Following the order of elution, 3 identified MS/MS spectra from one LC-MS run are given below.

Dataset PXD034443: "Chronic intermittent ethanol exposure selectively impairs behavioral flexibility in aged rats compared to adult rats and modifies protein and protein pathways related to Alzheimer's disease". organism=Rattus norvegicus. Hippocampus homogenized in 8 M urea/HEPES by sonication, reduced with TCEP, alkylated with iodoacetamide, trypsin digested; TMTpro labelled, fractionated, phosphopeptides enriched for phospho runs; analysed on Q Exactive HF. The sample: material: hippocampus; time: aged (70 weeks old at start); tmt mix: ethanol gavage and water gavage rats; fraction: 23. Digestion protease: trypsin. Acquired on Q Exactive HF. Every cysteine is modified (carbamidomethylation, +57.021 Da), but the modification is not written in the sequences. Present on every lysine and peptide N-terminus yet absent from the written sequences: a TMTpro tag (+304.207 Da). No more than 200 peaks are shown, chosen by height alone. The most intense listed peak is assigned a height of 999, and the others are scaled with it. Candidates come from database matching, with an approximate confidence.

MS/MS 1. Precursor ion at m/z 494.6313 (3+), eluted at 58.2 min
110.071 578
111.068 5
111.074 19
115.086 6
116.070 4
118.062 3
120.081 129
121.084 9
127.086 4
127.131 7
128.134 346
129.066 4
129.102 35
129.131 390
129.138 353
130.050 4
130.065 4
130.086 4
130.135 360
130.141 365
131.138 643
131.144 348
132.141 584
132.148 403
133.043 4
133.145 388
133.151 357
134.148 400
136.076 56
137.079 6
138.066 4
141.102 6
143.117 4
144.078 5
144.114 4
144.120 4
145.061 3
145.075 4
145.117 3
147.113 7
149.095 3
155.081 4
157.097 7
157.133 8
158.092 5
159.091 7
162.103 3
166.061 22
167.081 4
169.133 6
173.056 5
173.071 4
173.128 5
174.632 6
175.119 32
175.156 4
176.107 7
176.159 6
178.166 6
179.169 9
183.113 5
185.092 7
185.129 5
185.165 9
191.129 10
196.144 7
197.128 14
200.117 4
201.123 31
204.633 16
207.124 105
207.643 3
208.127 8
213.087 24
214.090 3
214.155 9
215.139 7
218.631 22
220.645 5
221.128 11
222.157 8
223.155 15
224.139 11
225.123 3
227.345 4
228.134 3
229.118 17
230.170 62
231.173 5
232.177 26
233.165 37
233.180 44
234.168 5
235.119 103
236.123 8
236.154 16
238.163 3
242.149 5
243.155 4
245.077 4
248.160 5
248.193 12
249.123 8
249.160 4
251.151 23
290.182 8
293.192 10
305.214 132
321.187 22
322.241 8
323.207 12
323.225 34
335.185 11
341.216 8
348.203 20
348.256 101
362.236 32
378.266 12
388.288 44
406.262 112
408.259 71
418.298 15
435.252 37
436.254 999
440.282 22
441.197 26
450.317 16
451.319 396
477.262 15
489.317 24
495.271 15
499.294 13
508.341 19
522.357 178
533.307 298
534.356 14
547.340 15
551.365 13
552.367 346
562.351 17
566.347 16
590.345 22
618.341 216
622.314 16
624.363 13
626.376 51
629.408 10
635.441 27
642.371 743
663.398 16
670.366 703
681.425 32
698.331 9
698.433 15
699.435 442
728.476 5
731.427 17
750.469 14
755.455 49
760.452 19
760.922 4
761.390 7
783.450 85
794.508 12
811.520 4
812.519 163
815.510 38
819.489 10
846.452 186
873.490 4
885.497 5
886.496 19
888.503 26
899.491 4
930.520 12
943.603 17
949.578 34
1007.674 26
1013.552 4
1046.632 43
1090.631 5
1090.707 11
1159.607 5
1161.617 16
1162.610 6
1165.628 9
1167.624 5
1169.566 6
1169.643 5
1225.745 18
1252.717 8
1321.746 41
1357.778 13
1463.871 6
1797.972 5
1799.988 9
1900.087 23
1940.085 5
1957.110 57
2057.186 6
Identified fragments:
y1 +K 451.319
y2 +T 552.367
y3 +F 699.435
y4 +L 812.519
y5 +H 949.578
y6 +P 1046.632
b1 +M 436.254
b2 +P 533.307
b3 +H 670.366
b4 +L 783.450
b5 +F 930.520
y2-H2O 534.356
y3-H2O 681.425
y3-H2O^2 341.216
y4-H2O 794.508
b6-H2O 1013.552
a1 408.259
a3 642.371
a4 755.455
int. PH-CO 207.124
int. FT-CO 221.128
int. HL-CO 223.155
int. PH 235.119
int. FT 249.123
int. HL 251.151
int. PHL 348.203
int. PHLF 495.271
imm H 110.071
imm F 120.081
whole tag 305.214
reporter 127.131
reporter 128.134
reporter 129.131
reporter 129.138
reporter 130.135
reporter 130.141
reporter 131.138
reporter 131.144
reporter 132.141
reporter 132.148
reporter 133.145
reporter 133.151
reporter 134.148
imm H isotope 111.074
imm F isotope 121.084
int. PH-CO isotope 208.127
int. PH isotope 236.123
Assignment: MPHLFTK
Probability correct: 99%
Other candidates: none
Formula: C57[13C]14H114N12[15N]4O15S
Precursor error: -0.0 ppm
Residues the ladder does not order: none

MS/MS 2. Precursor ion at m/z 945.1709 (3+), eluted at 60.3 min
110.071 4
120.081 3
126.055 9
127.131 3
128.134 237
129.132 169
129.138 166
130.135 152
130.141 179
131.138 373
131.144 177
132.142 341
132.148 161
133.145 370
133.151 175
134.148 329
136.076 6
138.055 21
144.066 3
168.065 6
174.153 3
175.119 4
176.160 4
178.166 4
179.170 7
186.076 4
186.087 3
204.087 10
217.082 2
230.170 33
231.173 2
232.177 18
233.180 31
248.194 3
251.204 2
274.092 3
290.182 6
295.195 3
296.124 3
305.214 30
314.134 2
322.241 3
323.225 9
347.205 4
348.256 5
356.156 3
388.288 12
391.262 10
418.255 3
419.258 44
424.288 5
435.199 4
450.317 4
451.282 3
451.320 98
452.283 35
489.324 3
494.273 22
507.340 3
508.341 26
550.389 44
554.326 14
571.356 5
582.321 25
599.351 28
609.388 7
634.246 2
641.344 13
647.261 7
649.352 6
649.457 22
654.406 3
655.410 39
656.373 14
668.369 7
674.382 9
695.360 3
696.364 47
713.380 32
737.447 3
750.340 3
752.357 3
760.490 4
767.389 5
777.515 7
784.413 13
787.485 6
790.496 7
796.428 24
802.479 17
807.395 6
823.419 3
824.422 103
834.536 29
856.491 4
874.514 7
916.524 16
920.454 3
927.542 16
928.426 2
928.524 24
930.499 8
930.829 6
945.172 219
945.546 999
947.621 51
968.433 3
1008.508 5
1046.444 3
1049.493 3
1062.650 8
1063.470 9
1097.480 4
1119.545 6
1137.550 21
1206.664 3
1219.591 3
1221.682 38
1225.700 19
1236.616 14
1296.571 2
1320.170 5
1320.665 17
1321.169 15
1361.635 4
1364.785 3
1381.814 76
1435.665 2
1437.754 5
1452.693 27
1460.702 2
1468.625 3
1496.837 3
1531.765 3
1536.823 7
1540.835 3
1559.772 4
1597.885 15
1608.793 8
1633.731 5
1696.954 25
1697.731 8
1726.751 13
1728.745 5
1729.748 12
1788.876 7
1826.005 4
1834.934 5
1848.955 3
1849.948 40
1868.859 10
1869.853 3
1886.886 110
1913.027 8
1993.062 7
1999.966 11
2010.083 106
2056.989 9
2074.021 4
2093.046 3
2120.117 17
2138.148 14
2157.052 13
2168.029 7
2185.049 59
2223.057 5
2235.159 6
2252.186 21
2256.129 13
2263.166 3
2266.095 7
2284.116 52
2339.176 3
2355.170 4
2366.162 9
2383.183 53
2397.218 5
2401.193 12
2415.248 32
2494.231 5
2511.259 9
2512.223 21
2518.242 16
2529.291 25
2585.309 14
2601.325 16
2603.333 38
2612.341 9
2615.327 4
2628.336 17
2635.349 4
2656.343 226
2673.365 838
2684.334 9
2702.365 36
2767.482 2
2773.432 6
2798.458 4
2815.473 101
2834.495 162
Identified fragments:
y1 +K 451.320
y2 +V 550.389
y3 +V 649.457
y4 +Q 777.515
y5 +G 834.536
y6 +L 947.621
y7 +D 1062.650
y8 +Y 1225.700
y9 +R 1381.814
y10 +D 1496.837
y11 +T 1597.885
y12 +V 1696.954
y13 +E 1826.005
y14 +S 1913.027
y15 +P 2010.083
y16 +Q 2138.148
y16^3 713.380
y17 +N 2252.186
y18 +Y 2415.248
b1 +N 419.258
b2 +Y 582.321
b3 +N 696.364
b4 +Q 824.422
b6 +PS 1008.508
b7 +E 1137.550
b8 +V 1236.616
b10 +TD 1452.693
b11 +R 1608.793
b13 +YD 1886.886
b14 +L 1999.966
b15 +G 2056.989
b16 +Q 2185.049
b17 +V 2284.116
b18 +V 2383.183
y4-NH3 760.490
y9-NH3 1364.785
y15-NH3 1993.062
y16-H2O 2120.117
y17-NH3 2235.159
y18-H2O 2397.218
b4-NH3 807.395
b7-H2O 1119.545
b8-NH3 1219.591
b10-NH3 1435.665
b13-H2O 1868.859
b16-NH3 2168.029
b17-H2O 2266.095
b18-NH3 2366.162
a1 391.262
a2 554.326
a3 668.369
a4 796.428
a16 2157.052
a17 2256.129
prec^3 945.172
int. PSE-H2O 296.124
int. PSE 314.134
int. DRY 435.199
imm Y 136.076
whole tag 305.214
reporter 127.131
reporter 128.134
reporter 129.132
reporter 129.138
reporter 130.135
reporter 130.141
reporter 131.138
reporter 131.144
reporter 132.142
reporter 132.148
reporter 133.145
reporter 133.151
reporter 134.148
b13-H2O isotope 1869.853
Assignment: NYNQPSEVTDRYDLGQVVK
Probability correct: 99%
Other candidates: none
Formula: C112[13C]14H199N29[15N]4O40
Precursor error: +0.2 ppm
Residues the ladder does not order: none

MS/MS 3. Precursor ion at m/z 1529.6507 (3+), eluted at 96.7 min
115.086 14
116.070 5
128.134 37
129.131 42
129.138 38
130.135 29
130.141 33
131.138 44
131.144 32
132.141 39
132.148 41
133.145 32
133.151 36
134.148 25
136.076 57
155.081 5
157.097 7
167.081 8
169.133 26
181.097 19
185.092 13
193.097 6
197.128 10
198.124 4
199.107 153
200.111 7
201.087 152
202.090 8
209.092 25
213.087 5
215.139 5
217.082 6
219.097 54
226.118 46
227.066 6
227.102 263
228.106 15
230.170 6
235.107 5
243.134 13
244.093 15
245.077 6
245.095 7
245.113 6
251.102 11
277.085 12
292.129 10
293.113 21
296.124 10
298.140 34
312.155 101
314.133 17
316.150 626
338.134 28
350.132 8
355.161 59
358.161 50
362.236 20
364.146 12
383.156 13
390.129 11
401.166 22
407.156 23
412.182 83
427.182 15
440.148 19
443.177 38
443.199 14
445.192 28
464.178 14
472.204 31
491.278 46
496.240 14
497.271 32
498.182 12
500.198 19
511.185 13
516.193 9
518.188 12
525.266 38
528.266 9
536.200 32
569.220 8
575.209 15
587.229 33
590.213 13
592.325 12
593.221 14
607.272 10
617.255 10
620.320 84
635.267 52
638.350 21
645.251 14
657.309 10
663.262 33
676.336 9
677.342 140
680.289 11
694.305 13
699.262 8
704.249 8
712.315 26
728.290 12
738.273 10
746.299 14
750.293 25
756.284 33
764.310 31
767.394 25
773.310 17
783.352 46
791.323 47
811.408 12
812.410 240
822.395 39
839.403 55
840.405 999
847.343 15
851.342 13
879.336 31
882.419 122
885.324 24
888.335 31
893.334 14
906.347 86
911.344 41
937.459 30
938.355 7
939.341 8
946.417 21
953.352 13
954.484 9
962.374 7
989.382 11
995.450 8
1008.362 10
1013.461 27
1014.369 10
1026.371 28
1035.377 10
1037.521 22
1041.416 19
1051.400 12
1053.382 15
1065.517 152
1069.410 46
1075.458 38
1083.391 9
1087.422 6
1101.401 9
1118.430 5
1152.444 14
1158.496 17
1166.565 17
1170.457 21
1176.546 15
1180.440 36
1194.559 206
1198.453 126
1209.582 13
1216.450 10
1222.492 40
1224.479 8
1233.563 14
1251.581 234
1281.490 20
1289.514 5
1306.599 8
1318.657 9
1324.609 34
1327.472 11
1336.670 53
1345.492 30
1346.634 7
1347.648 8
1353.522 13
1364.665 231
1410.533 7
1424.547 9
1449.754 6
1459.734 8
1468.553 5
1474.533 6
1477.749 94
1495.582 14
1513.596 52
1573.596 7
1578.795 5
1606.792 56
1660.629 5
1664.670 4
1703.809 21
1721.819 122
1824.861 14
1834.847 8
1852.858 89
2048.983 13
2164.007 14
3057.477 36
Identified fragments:
y2 +EA 219.097
y3 +P 316.150
y4 +E 445.192
y7 +QDY 851.342
y13 1513.596
y14 +M[+15.9949] 1660.629
b1 +G 362.236
b2 +E 491.278
b3 +E 620.320
b4 +G 677.342
b5 +Y 840.405
b6 +P 937.459
b7 +Q 1065.517
b8 +E 1194.559
b9 +G 1251.581
b10 +I 1364.665
b11 +L 1477.749
b12 +E 1606.792
b13 +D 1721.819
b14 +M 1852.858
b16 +PV 2048.983
b17 +D 2164.007
y2-H2O 201.087
y3-H2O 298.140
y4-H2O 427.182
y13-H2O 1495.582
b5-H2O 822.395
b8-H2O 1176.546
b9-H2O 1233.563
b10-NH3 1347.648
b11-H2O 1459.734
b13-H2O 1703.809
b14-H2O 1834.847
a3 592.325
a5 812.410
a7 1037.521
a8 1166.565
a10 1336.670
a11 1449.754
a12 1578.795
a14 1824.861
int. PS-CO 157.097
int. PS-H2O 167.081
int. PV-CO 169.133
int. PS 185.092
int. PV 197.128
int. PQ-CO 198.124
int. EP-CO 199.107
int. EP-H2O 209.092
int. DP 213.087
int. LE-CO 215.139
int. SE 217.082
int. PQ 226.118
int. ED-H2O 227.066
int. EP 227.102
int. AY 235.107
int. LE 243.134
int. QD 244.093
int. ED 245.077
int. M[+15.9949]P 245.095
int. EM[+15.9949] 277.085
int. YQ 292.129
int. YE 293.113
int. PSE-H2O 296.124
int. PVD 312.155
int. PSE 314.133
int. EGY 350.132
int. PQE 355.161
int. LED 358.161
int. PSSE 401.166
int. YQD 407.156
int. PQEG 412.182
int. YEM[+15.9949] 440.148
int. PSEE 443.177
int. GYQD 464.178
int. PSSEA 472.204
int. PVDPS 496.240
int. PSEEG 500.198
int. AYEM[+15.9949] 511.185
int. PQEGI 525.266
int. QDYE 536.200
int. PSSEAY 635.267
int. PQEGIL 638.350
int. PSEEGY 663.262
imm Y 136.076
reporter 128.134
reporter 129.131
reporter 129.138
reporter 130.135
reporter 130.141
reporter 131.138
reporter 131.144
reporter 132.141
reporter 132.148
reporter 133.145
reporter 133.151
reporter 134.148
int. EP-CO isotope 200.111
y2-H2O isotope 202.090
int. EP isotope 228.106
Assignment: GEEGYPQEGILEDMPVDPSSEAYEM[+15.9949]PSEEGYQDYEPEA
Probability correct: 98%
Other candidates: none
Formula: C191[13C]7H285N41[15N]2O78S2
Precursor error: +0.6 ppm
Protein: Alpha-synuclein (Snca, P37377)
Residues the ladder does not order: P15-V16, P18-E24, P26-Y31, Q32-Y34, E37-A38